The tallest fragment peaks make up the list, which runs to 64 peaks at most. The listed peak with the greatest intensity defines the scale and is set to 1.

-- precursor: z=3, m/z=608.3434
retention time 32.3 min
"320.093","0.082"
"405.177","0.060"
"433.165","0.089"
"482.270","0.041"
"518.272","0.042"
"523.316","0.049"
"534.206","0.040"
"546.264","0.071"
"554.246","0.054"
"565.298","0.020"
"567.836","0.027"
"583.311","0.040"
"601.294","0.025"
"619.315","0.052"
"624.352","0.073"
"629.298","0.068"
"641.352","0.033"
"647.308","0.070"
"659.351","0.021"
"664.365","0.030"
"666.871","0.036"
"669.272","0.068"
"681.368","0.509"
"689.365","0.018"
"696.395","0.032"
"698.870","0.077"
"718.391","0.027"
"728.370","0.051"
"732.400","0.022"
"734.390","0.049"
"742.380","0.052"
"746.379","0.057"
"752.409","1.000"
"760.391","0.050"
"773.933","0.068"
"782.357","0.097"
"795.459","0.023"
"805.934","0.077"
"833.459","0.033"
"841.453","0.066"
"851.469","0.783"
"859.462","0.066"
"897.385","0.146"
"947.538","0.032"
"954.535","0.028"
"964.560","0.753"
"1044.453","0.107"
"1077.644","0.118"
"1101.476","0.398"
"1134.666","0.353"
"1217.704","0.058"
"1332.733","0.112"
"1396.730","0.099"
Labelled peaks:
y4	624.352
y5	681.368
y6	752.409
y7	851.469
y8	964.560
y9	1077.644
y10	1134.666
y10^2	567.836
y11^2	641.352
y12	1396.730
y12^2	698.870
y14^2	805.934
b6	689.365
b7	746.379
b8	859.462
y6-18	734.390
y7-18	833.459
y8-17	947.538
y11-64	1217.704
y12-64	1332.733
y12-64^2	666.871
y14-64^2	773.933
b7-18	728.370
b8-64	795.459
b8-18	841.453
b9-18	954.535
DM[+15.9949]G internal	320.093
Top hit: VITLDM[+15.9949]GLLVAGTK[+57.0215]YR (prob. 70%); or anything else (prob. 30%)
Observed mass: 1822.008 Da

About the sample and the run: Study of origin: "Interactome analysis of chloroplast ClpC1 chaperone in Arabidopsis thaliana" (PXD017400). The origin of the sample is Arabidopsis thaliana. Experimental condition: material: rosette leaf, StrepTactin affinity eluate. Peptides were generated by digestion with trypsin. The instrument in this experiment was Q Exactive.